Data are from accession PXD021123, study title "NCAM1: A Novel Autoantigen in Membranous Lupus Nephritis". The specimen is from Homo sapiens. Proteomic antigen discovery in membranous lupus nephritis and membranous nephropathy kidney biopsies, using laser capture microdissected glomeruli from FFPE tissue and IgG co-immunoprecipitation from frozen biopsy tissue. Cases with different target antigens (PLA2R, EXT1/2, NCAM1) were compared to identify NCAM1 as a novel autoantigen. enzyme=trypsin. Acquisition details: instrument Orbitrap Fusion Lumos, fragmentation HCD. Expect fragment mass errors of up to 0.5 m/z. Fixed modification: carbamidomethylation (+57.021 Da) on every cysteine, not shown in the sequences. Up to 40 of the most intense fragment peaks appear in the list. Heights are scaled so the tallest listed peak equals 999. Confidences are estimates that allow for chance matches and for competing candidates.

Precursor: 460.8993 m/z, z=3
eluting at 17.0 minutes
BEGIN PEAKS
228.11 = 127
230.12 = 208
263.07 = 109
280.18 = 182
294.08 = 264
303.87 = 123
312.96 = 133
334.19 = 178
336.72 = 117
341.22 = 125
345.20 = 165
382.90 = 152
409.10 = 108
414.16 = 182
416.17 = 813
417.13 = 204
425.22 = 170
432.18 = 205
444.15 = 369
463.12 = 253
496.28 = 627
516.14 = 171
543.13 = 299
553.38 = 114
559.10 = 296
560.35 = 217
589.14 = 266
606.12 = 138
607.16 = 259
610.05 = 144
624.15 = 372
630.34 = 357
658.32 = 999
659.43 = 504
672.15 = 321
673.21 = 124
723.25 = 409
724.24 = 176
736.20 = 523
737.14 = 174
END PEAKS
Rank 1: no confident match